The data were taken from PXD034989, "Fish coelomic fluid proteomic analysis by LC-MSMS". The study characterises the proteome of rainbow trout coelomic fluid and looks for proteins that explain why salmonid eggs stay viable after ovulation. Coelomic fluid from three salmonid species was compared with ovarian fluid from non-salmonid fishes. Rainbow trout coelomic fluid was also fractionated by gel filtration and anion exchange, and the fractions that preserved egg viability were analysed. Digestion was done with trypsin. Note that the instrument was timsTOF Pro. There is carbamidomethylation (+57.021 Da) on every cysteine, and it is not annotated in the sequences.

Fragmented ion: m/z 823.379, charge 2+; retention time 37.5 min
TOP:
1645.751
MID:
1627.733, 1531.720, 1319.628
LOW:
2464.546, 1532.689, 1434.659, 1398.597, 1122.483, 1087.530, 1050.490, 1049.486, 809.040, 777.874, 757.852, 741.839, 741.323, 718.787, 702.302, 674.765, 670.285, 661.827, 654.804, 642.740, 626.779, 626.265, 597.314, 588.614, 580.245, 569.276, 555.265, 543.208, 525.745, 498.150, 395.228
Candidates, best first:
#1 NPDNRPGGPWCFTK	0.99
Modified residues: only the fixed ones
Formula: C72H104N22O21S
Theoretical neutral mass: 1644.7467 Da
Cleavages seen: 7 of 13
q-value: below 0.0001
Labelled peaks: 1645.751 -> precursor; 1531.720 -> y13; 1319.628 -> y11; 1434.659 -> y12; 555.265 -> y4; 395.228 -> y3; 1398.597 -> b12; 741.323 -> b13-H2O 2+; 1049.486 -> y9; 626.265 -> b11 2+; 757.852 -> y13-NH3 2+; 580.245 -> b5-NH3